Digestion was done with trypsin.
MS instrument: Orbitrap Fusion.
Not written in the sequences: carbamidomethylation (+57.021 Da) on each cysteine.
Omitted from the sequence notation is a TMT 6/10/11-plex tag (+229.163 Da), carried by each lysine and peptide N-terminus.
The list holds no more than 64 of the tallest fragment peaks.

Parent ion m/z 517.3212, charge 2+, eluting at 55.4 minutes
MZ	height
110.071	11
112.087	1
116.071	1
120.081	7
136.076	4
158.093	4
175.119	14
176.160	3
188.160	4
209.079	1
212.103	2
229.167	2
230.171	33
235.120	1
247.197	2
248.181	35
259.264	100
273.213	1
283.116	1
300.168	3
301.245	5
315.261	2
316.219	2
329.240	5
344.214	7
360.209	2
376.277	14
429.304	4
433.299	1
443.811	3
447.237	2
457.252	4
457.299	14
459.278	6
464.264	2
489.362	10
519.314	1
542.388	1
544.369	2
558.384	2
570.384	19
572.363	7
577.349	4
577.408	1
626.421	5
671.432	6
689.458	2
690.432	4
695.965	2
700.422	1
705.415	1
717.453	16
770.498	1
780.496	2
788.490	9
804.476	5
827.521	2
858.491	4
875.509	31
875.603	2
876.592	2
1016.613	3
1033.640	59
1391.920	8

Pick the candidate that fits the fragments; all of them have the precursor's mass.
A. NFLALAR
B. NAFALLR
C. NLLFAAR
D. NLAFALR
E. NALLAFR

It's C: NLLFAAR.

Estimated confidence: very high
Labelled peaks:
ion	m/z
R-NH3 immonium	112.087
F immonium	120.081
y1-NH3	158.093
y1	175.119
whole tag	230.171
y3-NH3	300.168
a1	316.219
b1	344.214
a2	429.304
y4-NH3	447.237
b2	457.299
y4	464.264
a3	542.388
b3	570.384
y5	577.349
a4	689.458
y6	690.432
b4-NH3	700.422
b4	717.453
b5	788.490
parent	1033.640